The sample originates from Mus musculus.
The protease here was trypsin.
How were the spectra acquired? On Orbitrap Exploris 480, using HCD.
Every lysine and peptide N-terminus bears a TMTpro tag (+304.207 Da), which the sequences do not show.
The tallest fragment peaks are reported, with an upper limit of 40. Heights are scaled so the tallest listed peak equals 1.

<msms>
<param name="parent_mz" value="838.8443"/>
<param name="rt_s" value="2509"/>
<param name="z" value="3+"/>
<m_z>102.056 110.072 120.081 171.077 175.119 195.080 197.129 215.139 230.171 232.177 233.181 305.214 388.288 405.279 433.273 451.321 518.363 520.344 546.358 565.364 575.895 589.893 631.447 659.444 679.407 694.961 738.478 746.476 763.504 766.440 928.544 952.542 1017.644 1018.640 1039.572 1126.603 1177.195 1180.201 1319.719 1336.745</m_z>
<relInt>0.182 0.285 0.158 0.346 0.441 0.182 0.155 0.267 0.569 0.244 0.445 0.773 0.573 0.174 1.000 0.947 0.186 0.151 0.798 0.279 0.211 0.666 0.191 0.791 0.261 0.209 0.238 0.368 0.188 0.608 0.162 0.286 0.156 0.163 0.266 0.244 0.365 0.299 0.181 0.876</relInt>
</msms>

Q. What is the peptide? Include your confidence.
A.
  QLISKPLSSSVSNNK (confidence 99%)

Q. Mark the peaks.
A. 451.32 y1 | 565.36 y2 | 679.41 y3 | 766.44 y4 | 952.54 y6 | 1039.57 y7 | 1126.60 y8 | 1336.75 y10 | 928.54 y12^2 | 433.27 b1 | 546.36 b2 | 659.44 b3 | 746.48 b4 | 589.89 b5^2 | 694.96 b7^2 | 738.48 b8^2 | 1319.72 y10-NH3 | 405.28 a1 | 518.36 a2 | 631.45 a3 | 520.34 int SK | 305.21 intact tag